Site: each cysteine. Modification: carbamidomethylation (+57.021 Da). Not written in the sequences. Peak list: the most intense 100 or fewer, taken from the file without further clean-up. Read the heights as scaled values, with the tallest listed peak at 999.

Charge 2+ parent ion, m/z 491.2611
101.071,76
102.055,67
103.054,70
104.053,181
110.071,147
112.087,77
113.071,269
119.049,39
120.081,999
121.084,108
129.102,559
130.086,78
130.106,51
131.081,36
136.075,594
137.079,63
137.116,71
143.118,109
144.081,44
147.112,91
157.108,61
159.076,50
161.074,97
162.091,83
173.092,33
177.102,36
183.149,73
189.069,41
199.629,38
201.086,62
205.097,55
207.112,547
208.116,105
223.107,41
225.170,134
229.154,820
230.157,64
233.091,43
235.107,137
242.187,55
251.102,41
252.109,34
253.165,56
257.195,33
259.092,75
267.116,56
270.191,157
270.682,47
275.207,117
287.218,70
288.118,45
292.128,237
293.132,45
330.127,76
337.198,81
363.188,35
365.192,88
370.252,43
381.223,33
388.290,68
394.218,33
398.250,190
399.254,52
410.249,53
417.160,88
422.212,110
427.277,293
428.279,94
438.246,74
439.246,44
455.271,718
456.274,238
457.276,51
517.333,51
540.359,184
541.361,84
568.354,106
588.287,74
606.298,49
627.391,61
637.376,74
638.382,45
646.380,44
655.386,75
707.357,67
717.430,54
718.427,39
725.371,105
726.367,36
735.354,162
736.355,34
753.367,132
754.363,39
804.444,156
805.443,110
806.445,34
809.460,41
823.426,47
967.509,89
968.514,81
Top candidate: LGGHGPSFPL
Confidence: 98%
Not ruled out: n/a
PTMs: none
Calculated mass: 980.5080 Da
Precursor mass error: -0.3 ppm
Bond coverage: 4 of 9
Protein's organism: Homo sapiens
Observed mass: 980.508 Da
Cleavage: one end was not made by the enzyme
Peaks accounted for: 229.154 y2, 365.192 b4, 422.212 b5, 606.298 b7, 753.367 b8, 588.287 b7-H2O, 735.354 b8-H2O, 143.118 a2, 337.198 a4, 394.218 a5, 725.371 a8, 252.109 GGH internal, 110.071 immonium H, 120.081 immonium F, 121.084 immonium F 13C, 230.157 y2 13C, 736.355 b8-H2O 13C, 754.363 b8 13C

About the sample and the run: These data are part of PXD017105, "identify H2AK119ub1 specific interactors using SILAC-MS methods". In terms of species, the sample is from Homo sapiens. SILAC-labelled 293T nuclear extract; pull-down with biotinylated H2A or H2AK119ub1 mononucleosomes on streptavidin beads; light and heavy eluates combined, in-gel digested; nano-LC-MS/MS on Easy nLC 1000 with Q Exactive. The sample: strain: HEK293T; material: nuclear extract pull-down; extract: mononucleosome pull-down, in-gel digest; bait: H2AK119ub1 mononucleosome and unmodified H2A mononucleosome mixed. Protease for the digest: trypsin. Measured on Q Exactive (HCD).